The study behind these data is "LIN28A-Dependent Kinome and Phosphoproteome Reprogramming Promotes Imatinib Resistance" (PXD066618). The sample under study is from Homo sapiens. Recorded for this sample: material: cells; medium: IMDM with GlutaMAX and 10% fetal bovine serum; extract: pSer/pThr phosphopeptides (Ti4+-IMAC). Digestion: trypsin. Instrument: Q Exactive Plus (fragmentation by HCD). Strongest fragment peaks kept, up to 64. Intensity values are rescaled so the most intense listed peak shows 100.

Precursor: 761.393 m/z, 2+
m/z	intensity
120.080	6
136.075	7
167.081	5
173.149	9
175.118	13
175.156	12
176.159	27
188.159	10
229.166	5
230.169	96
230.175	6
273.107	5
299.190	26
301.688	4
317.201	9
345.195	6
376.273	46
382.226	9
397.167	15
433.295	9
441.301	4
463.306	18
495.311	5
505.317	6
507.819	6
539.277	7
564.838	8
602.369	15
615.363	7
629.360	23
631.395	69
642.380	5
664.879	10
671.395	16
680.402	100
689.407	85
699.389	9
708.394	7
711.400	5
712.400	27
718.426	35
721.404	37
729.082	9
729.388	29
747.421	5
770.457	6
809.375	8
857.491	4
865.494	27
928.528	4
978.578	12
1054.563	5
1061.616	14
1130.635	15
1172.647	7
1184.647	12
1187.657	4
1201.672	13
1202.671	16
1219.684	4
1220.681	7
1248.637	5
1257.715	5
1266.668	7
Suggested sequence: [TMT6plex]-S[Phospho]M[Oxidation]IFSPASK[TMT6plex] (prob. 0.99)
Modifications: a TMT 6/10/11-plex tag on the N-terminus, phosphorylation on S1, oxidation on M2 and a TMT 6/10/11-plex tag on K9; Formula: C59[13C]8H111N12[15N]2O21PS; Calculated mass: 1520.7716 Da; Matched intensity: 38%; Backbone bonds with an ion: 7 of 8; Precursor neutral mass: 1520.771 Da
Assignments: imm(F) (120.080) | cleaved tag (230.169) | y1 (376.273) | b1 (397.167) | y2 (463.306) | y4 (631.395) | parent-98(2+) (712.400) | y5 (718.426) | parent-64(2+) (729.388) | y6 (865.494) | y7 (978.578) | y8-64 (1061.616)